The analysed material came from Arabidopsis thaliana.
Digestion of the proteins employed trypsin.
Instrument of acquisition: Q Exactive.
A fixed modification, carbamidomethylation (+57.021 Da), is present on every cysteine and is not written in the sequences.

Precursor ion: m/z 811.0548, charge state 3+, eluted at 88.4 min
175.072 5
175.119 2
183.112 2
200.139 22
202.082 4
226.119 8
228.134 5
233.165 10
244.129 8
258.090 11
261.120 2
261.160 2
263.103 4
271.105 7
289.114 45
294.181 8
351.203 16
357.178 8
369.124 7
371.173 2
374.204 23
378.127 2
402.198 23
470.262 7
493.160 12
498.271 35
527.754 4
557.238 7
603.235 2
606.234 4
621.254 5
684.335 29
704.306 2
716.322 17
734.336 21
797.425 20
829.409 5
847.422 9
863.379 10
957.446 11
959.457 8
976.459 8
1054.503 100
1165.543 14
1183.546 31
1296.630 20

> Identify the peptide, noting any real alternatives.
SSNILFDDDKIEPCLGEFGFK (confidence 99%)

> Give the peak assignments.
y9 (1054.503), b3 (289.114), y4 (498.271), y10 (1183.546), y6 (684.335), a4 (374.204), b4 (402.198), int NI-CO (200.139), y11 (1296.630), y7 (797.425), y3 (351.203), y10-H2O (1165.543), int FDDD (493.160), int PC (258.090), y8 (957.446), int LF-CO (233.165), y2 (294.181), int DK (244.129), b3-H2O (271.105), int PCLGE (557.238), b2 (175.072), int NI (228.134), y9++ (527.754), int FD (263.103), int SN (202.082), a3 (261.120), int PCL (371.173), int LF (261.160), int FDD (378.127), int PCLGEF (704.306)

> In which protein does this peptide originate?
(thale cress) hypothetical protein (AT9943_LOCUS21883, A0A7G2FHD1), residues 765 to 785; it is shared, with other genes numbering 3.

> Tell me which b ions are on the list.
b2, b3 and b4.

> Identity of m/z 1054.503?
At m/z 1054.503 the ion is y9, which denotes the last 9 residues (PCLGEFGFK), charge 1+.

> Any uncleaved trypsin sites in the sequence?
Yes; the enzyme missed 1, after K10.